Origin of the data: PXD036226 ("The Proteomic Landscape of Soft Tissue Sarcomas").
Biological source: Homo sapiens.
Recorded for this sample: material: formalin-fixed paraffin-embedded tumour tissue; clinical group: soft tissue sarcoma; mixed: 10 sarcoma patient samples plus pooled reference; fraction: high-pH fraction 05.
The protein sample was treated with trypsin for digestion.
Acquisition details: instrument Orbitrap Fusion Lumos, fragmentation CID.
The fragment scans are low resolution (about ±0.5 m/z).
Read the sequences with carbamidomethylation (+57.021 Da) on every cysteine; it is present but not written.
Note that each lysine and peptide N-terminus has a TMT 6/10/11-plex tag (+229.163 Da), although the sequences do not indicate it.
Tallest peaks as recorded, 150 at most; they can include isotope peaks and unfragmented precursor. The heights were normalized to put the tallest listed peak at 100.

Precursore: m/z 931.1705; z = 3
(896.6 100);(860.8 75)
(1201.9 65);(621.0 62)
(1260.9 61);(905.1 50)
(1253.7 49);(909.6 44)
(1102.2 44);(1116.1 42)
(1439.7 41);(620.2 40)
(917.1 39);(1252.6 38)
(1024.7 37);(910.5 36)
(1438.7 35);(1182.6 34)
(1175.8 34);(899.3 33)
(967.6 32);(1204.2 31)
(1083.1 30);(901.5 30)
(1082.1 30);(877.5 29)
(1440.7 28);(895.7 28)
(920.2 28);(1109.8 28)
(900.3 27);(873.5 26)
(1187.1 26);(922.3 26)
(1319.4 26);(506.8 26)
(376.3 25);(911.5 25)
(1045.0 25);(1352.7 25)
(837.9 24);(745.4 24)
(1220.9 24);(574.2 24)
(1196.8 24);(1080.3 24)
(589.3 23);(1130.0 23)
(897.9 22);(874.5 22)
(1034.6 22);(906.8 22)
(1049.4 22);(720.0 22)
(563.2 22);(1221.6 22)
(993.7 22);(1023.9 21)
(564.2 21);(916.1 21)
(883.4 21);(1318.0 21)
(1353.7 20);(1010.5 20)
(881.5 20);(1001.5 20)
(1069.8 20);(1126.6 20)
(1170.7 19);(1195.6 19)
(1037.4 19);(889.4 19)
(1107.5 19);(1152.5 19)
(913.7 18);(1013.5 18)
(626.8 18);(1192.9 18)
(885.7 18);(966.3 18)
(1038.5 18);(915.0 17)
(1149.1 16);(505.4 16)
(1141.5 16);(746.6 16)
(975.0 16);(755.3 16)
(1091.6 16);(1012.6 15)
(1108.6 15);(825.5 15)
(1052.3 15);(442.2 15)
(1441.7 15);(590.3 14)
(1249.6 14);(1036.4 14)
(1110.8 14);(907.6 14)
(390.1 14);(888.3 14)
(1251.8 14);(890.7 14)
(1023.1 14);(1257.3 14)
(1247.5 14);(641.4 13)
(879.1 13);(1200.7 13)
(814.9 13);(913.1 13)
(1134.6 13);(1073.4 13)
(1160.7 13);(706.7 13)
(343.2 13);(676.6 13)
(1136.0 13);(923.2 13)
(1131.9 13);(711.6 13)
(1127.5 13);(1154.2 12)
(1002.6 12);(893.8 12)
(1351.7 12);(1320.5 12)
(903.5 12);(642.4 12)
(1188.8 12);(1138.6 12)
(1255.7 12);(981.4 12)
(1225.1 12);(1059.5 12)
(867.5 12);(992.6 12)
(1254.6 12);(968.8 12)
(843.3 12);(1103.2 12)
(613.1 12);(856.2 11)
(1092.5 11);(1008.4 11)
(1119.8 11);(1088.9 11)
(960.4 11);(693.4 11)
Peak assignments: y4 = 442.2 | y5 +F = 589.3 | y7 +GV = 745.4 | y8 +Q = 873.5 | y9 +H = 1010.5 | y10 +Q = 1138.6 | y11 +G = 1195.6 | y12 +G = 1252.6 | y12^2+ = 626.8 | y13 +V = 1351.7 | y14 +S = 1438.7 | y14^2+ = 720.0 | b1 +C = 390.1 | b3 +PS = 574.2 | b6 +PPM = 899.3 | b8 +IN = 1126.6 | b10 +LI = 1352.7 | b11 +S = 1439.7 | b8 M+1 = 1127.5 | b10 M+1 = 1353.7 | b11 M+1 = 1440.7
Candidate: CPSPPMINLISVGGQHQGVFGLPR at M+1 - about even; alternatively CPSPPMIN(deam)LISVGGQHQGVFGLPR - less likely; alternatively CPSPPMINLISVGGQ(deam)HQGVFGLPR - less likely